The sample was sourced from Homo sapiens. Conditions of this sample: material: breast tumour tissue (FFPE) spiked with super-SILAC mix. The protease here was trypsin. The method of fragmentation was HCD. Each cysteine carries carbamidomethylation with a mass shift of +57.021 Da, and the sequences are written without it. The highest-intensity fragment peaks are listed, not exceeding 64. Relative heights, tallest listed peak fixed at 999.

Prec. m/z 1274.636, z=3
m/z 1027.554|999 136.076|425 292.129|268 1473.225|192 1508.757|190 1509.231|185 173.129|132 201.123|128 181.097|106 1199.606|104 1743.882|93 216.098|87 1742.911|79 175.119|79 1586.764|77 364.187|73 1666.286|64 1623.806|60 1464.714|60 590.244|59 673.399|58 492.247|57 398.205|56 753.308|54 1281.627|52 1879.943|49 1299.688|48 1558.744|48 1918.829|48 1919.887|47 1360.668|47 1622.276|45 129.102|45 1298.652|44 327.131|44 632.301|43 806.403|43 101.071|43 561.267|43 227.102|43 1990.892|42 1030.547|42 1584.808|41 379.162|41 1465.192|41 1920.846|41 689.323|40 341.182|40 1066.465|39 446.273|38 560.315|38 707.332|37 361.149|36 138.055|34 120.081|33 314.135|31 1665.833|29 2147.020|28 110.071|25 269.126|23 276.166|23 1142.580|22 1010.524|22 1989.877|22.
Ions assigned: [(101.071, "imm. Q"), (110.071, "imm. H"), (120.081, "imm. F"), (136.076, "imm. Y"), (173.129, "a2"), (175.119, "y1"), (201.123, "b2"), (216.098, "int QS"), (227.102, "int PE"), (276.166, "y2"), (292.129, "int YQ"), (314.135, "int PES"), (361.149, "int YQS-H2O"), (364.187, "b3"), (379.162, "int YQS"), (446.273, "y4"), (492.247, "b4"), (560.315, "y5"), (561.267, "b5-H2O"), (590.244, "int PESFE"), (632.301, "b6-H2O"), (673.399, "y6"), (689.323, "b7-H2O"), (707.332, "b7"), (753.308, "int PESFEY"), (806.403, "b8"), (1010.524, "y9-NH3"), (1027.554, "y9"), (1142.580, "y10"), (1199.606, "y11"), (1281.627, "y12-NH3"), (1298.652, "y12"), (1464.714, "y27-NH3^2"), (1473.225, "y27^2"), (1508.757, "y28^2"), (1584.808, "y15"), (1586.764, "y30^2"), (1622.276, "y31^2"), (1665.833, "y32^2"), (1742.911, "y17"), (1879.943, "y18")]
Possible identities:
  SLYQSAGVAPESFEYIEAHGTGTKVGDPQELNGITR, probability 0.99
Modifications: none
Molecular formula: C167H257N45O58
Theoretical neutral mass: 3820.8544 Da
Matched intensity: 76%
Backbone bonds with an ion: 20 of 35